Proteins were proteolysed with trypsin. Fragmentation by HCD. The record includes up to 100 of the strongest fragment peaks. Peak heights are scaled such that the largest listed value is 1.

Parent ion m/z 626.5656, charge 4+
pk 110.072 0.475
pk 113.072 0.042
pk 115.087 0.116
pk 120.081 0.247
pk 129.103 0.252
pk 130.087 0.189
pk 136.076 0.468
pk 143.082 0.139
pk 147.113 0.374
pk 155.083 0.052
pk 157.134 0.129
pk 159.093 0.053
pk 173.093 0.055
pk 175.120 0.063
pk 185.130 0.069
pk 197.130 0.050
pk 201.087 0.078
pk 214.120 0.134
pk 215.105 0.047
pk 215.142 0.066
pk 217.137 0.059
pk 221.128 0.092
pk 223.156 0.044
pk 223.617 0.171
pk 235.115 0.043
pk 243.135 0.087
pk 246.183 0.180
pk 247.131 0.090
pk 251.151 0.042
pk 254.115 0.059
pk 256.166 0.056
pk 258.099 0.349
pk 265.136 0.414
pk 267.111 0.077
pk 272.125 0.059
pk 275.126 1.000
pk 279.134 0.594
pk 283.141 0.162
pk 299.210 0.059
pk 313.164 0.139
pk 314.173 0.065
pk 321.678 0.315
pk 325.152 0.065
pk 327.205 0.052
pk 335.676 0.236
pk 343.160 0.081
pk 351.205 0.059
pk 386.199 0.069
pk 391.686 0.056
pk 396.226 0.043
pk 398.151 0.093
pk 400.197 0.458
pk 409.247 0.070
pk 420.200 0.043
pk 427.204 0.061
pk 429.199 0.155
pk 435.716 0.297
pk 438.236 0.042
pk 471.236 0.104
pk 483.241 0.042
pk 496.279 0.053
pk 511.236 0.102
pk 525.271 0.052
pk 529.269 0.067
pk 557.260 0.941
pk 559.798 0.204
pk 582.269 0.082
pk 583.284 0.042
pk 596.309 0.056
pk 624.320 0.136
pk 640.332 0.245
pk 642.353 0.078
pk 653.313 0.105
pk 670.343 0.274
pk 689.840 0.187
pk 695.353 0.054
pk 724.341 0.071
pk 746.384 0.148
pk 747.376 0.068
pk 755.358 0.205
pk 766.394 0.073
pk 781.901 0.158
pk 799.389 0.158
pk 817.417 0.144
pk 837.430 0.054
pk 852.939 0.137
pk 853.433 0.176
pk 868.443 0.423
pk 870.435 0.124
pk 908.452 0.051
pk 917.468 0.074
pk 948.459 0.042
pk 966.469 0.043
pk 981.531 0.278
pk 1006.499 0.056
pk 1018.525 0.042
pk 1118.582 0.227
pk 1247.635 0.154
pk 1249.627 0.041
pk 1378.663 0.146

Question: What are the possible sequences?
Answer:
  HHPGQIEAAAIMEHILDGSSYVK [0.99]

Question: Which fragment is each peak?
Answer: b(2) at 275.126; b(5) at 557.260; b(5)^2 at 279.134; immonium H at 110.072; immonium Y at 136.076; b(7)^2 at 400.197; y(8) at 868.443; y(1) at 147.113; b(8)^2 at 435.716; y(9) at 981.531; b(6) at 670.343; y(1)-18 at 129.103; y(6) at 640.332; b(6)^2 at 335.676; y(10) at 1118.582; y(7) at 755.358; y(10)^2 at 559.798; y(1)-17 at 130.087; y(12)^2 at 689.840; y(2) at 246.183; int(PGQ) at 283.141; y(14)^2 at 781.901; b(7) at 799.389; b(4) at 429.199; y(11) at 1247.635; y(13)^2 at 746.384; y(12) at 1378.663; y(15)^2 at 817.417; int(AA) at 143.082; y(16)^2 at 852.939; y(11)^2 at 624.320; int(AAA) at 214.120; int(AI-28) at 157.134; int(AA-28) at 115.087; b(6)-17 at 653.313; b(9)^2 at 471.236; int(IMEH) at 511.236; int(MEH) at 398.151; a(2) at 247.131; int(IE) at 243.135; int(EAAA) at 343.160; a(6) at 642.353; int(EA) at 201.087; int(EH) at 267.111; y(17)^2 at 917.468; y(3) at 409.247; int(AI) at 185.130; a(5) at 529.269; int(IE-28) at 215.142; int(IEA) at 314.173; b(8)-17^2 at 427.204; int(EAA-18) at 254.115; int(EAA) at 272.125; int(PGQIEA) at 596.309; b(7)-17^2 at 391.686; int(AAI) at 256.166; int(EA-28) at 173.093; y(4) at 496.279; int(AAAI) at 327.205; int(PG) at 155.083; int(PGQIE) at 525.271; y(17)-18^2 at 908.452; b(4)^2 at 215.105; int(HI-28) at 223.156; int(PGQI) at 396.226; int(HPGQ) at 420.200; int(HI) at 251.151

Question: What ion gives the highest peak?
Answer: You are looking at b(2) at m/z 275.126, which corresponds to the first 2 residues (HH), charge 1+.